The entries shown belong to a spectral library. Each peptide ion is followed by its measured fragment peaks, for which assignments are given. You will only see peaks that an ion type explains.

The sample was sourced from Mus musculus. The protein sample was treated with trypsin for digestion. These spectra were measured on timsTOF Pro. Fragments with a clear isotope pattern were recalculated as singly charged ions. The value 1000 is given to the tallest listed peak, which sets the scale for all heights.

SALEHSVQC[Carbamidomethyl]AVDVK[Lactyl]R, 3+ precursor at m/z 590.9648
375.239 ... 93 y2; 474.302 ... 138 y3; 497.724 ... 24 b9-H2O++
524.268 ... 99 y8++; 538.269 ... 32 b5; 589.329 ... 1000 y4
617.315 ... 20 y10++; 625.289 ... 29 b6; 698.838 ... 28 b13++
724.359 ... 201 b7; 759.436 ... 295 y6; 835.394 ... 33 b8-NH3
852.417 ... 305 b8; 919.465 ... 344 y7; 984.452 ... 87 a9
1012.450 ... 335 b9; 1065.467 ... 56 b10-H2O; 1083.486 ... 725 b10
1182.554 ... 303 b11; 1297.595 ... 25 b12; 1499.721 ... 41 y12
1596.779 ... 81 b14; 1612.806 ... 249 y13; 1770.876 ... 501 parent
Confidence: 90%

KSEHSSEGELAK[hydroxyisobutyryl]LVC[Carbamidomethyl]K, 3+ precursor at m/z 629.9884
393.177 ... 17 b7++; 406.207 ... 12 y3; 486.213 ... 19 b9++
519.293 ... 23 y4; 623.990 ... 11 parent-H2O+++; 733.431 ... 40 y5
804.462 ... 49 y6; 842.365 ... 11 b8; 871.436 ... 10 b15++
971.411 ... 40 b9; 1084.485 ... 41 b10; 1482.742 ... 21 b13
1887.952 ... 1000 parent
Confidence: 90%

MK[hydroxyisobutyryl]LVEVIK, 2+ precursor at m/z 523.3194
318.184 ... 53 a2; 328.184 ... 12 int VEV; 329.154 ... 26 b2-NH3
342.204 ... 32 int LVE; 346.179 ... 172 b2; 359.267 ... 37 y3
427.289 ... 17 int K[hydroxyisobutyryl]LV; 441.271 ... 89 int LVEV; 459.262 ... 102 b3
488.308 ... 55 y4; 556.332 ... 16 int K[hydroxyisobutyryl]LVE; 558.333 ... 50 b4
587.376 ... 232 y5; 687.374 ... 120 b5; 700.460 ... 939 y6
786.443 ... 101 b6; 896.583 ... 18 y7-H2O; 899.531 ... 21 b7
914.594 ... 516 y7; 1045.633 ... 1000 parent
Confidence: 90%